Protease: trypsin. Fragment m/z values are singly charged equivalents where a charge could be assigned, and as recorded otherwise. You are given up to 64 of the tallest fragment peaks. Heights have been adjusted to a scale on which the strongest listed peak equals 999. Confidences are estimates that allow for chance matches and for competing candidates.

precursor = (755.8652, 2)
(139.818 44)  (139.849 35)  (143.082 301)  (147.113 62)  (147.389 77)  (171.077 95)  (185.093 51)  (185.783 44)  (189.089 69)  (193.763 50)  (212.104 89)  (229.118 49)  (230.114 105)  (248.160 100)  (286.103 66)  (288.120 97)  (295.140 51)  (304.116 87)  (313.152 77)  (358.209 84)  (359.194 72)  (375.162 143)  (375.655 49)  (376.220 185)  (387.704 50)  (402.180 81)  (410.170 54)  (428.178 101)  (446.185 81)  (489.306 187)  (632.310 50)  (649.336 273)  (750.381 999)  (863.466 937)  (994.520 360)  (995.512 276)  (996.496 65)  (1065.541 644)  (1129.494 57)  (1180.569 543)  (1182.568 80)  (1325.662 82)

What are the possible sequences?
  AASTDAMLTC(cam)LQTK 99%

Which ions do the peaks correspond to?
143.08 is b2+, 147.11 is y1+, 171.08 is int. ST-H2O, 189.09 is int. ST, 212.10 is b3-H2O+, 230.11 is b3+, 248.16 is y2+, 286.10 is int. STD-H2O, 288.12 is int. TDA, 304.12 is int. STD, 313.15 is b4-H2O+, 358.21 is y3-H2O+, 359.19 is y3-NH3+, 376.22 is y3+, 402.18 is int. C(cam)LQ, 428.18 is b5-H2O+, 446.19 is b5+, 489.31 is y4+, 632.31 is y5-NH3+, 649.34 is y5+, 750.38 is y6+, 863.47 is y7+, 1065.54 is y9+, 1180.57 is y10+

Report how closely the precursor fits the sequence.
With a calculated m/z of 755.8656, the error comes to -0.6 ppm.

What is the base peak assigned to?
The peak at m/z 750.381 belongs to y6+, i.e. the last 6 residues (TCLQTK), charge 1+.

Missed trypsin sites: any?
The peptide contains none.